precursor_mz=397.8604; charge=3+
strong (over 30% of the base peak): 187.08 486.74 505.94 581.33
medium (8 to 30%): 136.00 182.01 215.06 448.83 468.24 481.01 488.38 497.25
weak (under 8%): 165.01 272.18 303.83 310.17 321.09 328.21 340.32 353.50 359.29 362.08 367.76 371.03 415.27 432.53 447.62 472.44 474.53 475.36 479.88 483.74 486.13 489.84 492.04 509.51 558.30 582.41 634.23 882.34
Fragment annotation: 505.94 b8^2+; 187.08 b3^2+; 182.01 y1; 136.00 immonium Y; 558.30 y4; 634.23 b5
Sequence: DKENFKTFY
Match confidence: 0.99
Modifications: none
Formula: C56H78N12O17
Mass error: -1.2 ppm
Bonds covered: 3 of 8
Source protein: Heat shock protein 90 homolog (swo1, P41887)
Location: 405-413
Protein's organism: Schizosaccharomyces pombe
Observed mass: 1190.559 Da
Order not fixed by the main ion series: D1-E3, N4-F5, K6-F8

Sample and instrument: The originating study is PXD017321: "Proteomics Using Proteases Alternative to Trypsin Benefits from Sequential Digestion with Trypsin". The sample was sourced from Schizosaccharomyces pombe OY26. The study compares proteases alternative to trypsin (elastase, AspN, GluC, chymotrypsin, proteinase K), alone or in sequential digestion with trypsin, for protein identification and sequence coverage in fission yeast whole cell lysates. The runs deposited here are replicate digests of one lysate with AspN or GluC. Recorded for this sample: strain: oy26; material: whole cell lysate; extract: in-gel digest with AspN. The proteins were cleaved with Asp-N. These are CID spectra acquired on LTQ Orbitrap Elite. Fragments were measured at unit resolution, so match them within 0.5 m/z.